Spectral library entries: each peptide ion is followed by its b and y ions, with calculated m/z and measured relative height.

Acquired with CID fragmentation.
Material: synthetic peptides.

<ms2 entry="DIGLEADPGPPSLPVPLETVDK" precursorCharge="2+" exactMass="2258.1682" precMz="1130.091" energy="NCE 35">
<peak_mz>399.224 462.256 528.266 591.298 599.304 696.393 714.330 773.430 801.435 811.383 830.943 866.462 868.405 900.504 930.983 965.457 987.525 997.556 1016.036 1062.510 1072.578 1110.641 1149.542 1197.672 1262.626 1294.725 1359.679 1391.778 1448.800 1458.747 1545.852 1660.879 1731.916 1797.927 1860.959 1998.043</peak_mz>
<intensity>2 4 5 3 9 13 31 26 57 3 5 4 15 2 3 4 2 53 13 2 5 11 4 3 32 7 1 26 8 26 100 9 5 2 2 2</intensity>
<annotation>"b4" "y4" "b5" "y5" "b6" "y13(2+)" "b7" "y15(2+)" "y7" "b8" "y16(2+)" "y17(2+)" "b9" "y8" "y18(2+)" "b10" "y19(2+)" "y9" "y20(2+)" "b11" "y21(2+)" "y10" "b12" "y11" "b13" "y12" "b14" "y13" "y14" "b15" "y15" "y16" "y17" "b18" "y18" "b20"</annotation>
</ms2>

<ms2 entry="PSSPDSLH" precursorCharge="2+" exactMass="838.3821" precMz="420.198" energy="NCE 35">
<peak_mz>156.077 185.092 236.114 269.161 272.124 284.640 328.156 356.193 471.220 484.204 568.273 571.236 655.305 684.320 742.337</peak_mz>
<intensity>37 39 2 4 22 12 8 27 10 22 78 2 100 16 47</intensity>
<annotation>"y1" "b2" "y4(2+)" "y2" "b3" "y5(2+)" "y6(2+)" "y3" "y4" "b5" "y5" "b6" "y6" "b7" "y7"</annotation>
</ms2>

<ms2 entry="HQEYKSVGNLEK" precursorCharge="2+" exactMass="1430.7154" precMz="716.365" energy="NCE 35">
<peak_mz>266.125 276.155 389.239 395.167 436.717 437.753 503.282 519.285 522.249 558.231 560.304 578.791 583.806 643.312 647.836 659.372 686.326 746.404 773.358 872.426 874.499 929.448 1037.563 1043.490 1156.575 1166.605 1285.617 1294.664</peak_mz>
<intensity>31 7 8 14 1 2 6 6 2 26 32 6 5 34 83 18 30 55 2 15 33 6 50 10 17 100 8 11</intensity>
<annotation>"b2" "y2" "y3" "b3" "b7(2+)" "y8(2+)" "y4" "y9(2+)" "b9(2+)" "b4" "y5" "b10(2+)" "y10(2+)" "b11(2+)" "y11(2+)" "y6" "b5" "y7" "b6" "b7" "y8" "b8" "y9" "b9" "b10" "y10" "b11" "y11"</annotation>
</ms2>

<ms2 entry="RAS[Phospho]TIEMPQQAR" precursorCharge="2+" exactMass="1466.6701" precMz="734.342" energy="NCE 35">
<peak_mz>228.146 246.156 374.215 483.709 486.750 496.192 502.273 537.274 547.739 599.326 609.276 620.773 647.286 656.292 730.366 738.318 859.409 869.359 972.493 1073.541 1094.470 1222.529 1240.539 1293.566</peak_mz>
<intensity>11 3 9 3 3 5 2 2 4 100 12 7 3 8 5 4 44 55 16 43 4 4 26 5</intensity>
<annotation>"b2" "y2" "y3" "b8(2+)" "y8(2+)" "b4" "y4" "y9(2+)" "b9(2+)" "y5" "b5" "y10(2+)" "b11(2+)" "y11(2+)" "y6" "b6" "y7" "b7" "y8" "y9" "b9" "b10" "y10" "b11"</annotation>
</ms2>